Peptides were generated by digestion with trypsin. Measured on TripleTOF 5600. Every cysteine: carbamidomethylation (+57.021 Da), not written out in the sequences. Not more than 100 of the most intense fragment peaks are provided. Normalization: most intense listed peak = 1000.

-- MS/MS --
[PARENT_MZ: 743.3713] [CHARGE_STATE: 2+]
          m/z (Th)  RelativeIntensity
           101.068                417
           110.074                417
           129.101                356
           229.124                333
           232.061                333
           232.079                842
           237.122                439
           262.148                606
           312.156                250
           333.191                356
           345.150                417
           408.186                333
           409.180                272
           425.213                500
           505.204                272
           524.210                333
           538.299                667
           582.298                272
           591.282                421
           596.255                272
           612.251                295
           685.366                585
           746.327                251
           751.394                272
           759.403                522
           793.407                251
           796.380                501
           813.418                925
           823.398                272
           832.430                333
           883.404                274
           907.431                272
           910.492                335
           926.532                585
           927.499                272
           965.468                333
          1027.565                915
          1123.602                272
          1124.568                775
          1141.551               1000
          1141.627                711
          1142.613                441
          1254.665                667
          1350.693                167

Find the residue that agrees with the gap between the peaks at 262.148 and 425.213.
Delta = 163.065; match: tyrosine (Y) (residue mass 163.063).

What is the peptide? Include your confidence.
ACINTLQFLYSR (confidence 0.99)

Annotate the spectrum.
b2 = 232.079, y2 = 262.148, y3-NH3 = 408.186, y3 = 425.213, y4 = 538.299, y5 = 685.366, y6 = 813.418, y8 = 1027.565, y9-H2O = 1123.602, y9-NH3 = 1124.568, y10 = 1254.665

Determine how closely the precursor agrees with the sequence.
With a calculated m/z of 743.3796, the error comes to -11.1 ppm.

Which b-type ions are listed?
b2.